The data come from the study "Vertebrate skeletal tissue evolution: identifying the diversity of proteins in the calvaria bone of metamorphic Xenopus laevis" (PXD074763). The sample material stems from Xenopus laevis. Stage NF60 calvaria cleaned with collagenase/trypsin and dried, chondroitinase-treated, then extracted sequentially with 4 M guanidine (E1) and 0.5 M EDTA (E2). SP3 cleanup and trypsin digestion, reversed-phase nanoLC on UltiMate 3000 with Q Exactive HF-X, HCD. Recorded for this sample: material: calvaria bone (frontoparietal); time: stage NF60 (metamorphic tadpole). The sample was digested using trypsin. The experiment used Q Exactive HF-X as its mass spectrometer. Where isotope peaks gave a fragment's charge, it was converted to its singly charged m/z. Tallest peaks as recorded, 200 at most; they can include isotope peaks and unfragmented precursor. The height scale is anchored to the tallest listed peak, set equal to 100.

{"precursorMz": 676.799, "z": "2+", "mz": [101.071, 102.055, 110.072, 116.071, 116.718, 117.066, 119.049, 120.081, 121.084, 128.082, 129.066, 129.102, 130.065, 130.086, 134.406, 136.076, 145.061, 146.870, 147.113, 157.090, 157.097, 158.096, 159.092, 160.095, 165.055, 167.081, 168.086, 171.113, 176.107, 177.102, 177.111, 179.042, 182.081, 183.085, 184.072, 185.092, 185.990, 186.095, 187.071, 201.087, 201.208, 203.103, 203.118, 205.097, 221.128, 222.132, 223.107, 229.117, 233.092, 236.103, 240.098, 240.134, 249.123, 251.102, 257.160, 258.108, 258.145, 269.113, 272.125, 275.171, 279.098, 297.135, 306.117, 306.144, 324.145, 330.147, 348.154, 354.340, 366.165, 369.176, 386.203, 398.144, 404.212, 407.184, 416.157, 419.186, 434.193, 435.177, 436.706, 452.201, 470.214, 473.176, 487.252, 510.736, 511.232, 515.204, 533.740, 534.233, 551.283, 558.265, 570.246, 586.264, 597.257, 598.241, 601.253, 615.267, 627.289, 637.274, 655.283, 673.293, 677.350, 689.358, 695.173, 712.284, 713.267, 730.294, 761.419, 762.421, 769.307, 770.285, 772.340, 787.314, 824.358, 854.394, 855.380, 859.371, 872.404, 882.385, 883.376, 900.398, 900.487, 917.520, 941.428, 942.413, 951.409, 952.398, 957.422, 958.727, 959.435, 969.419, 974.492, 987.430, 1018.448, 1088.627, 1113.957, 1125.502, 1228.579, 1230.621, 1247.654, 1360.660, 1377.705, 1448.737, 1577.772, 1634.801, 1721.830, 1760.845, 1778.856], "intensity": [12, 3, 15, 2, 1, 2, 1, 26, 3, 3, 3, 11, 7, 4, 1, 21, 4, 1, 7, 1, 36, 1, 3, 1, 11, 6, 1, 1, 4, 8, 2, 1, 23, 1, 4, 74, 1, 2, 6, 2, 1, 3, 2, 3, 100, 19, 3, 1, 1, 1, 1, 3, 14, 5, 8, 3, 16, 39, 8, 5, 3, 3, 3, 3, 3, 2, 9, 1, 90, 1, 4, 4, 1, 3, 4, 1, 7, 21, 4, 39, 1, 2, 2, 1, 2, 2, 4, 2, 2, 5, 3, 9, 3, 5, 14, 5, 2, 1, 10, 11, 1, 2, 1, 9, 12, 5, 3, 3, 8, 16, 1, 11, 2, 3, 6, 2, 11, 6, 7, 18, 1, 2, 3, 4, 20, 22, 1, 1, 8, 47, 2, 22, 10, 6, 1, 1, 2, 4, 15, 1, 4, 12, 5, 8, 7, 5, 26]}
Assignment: QWHYDGLSPSY [99%]
PTMs: none; Formula: C63H81N15O19; Monoisotopic mass: 1351.5833 Da; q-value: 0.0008; Observed mass: 1351.583 Da; Termini: one end was not made by the enzyme
Labelled peaks:
m/z 101.071: a1
m/z 110.072: imm. H
m/z 136.076: imm. Y
m/z 157.097: int SP-CO
m/z 159.092: imm. W
m/z 160.095: imm. W isotope
m/z 167.081: int SP-H2O
m/z 168.086: int SP-H2O isotope
m/z 171.113: int GL
m/z 182.081: y1
m/z 183.085: y1 isotope
m/z 185.092: int SP
m/z 186.095: int SP isotope
m/z 240.134: int GLS-H2O
m/z 251.102: y2-H2O
m/z 258.145: int GLS
m/z 269.113: y2
m/z 272.125: int SPS
m/z 279.098: int YD
m/z 297.135: b2-H2O
m/z 324.145: int WH
m/z 348.154: y3-H2O
m/z 366.165: y3
m/z 416.157: int HYD
m/z 434.193: b3-H2O
m/z 435.177: b3-NH3
m/z 452.201: b3
m/z 473.176: int HYDG
m/z 533.740: b9-H2O++
m/z 534.233: b9-NH3++
m/z 586.264: b10++
m/z 597.257: b4-H2O
m/z 598.241: b4-NH3
m/z 615.267: b4
m/z 712.284: b5-H2O
m/z 713.267: b5-NH3
m/z 730.294: b5
m/z 769.307: b6-H2O
m/z 770.285: b6-NH3
m/z 787.314: b6
m/z 872.404: a7
m/z 882.385: b7-H2O
m/z 883.376: b7-NH3
m/z 900.398: b7
m/z 959.435: a8
m/z 969.419: b8-H2O
m/z 987.430: b8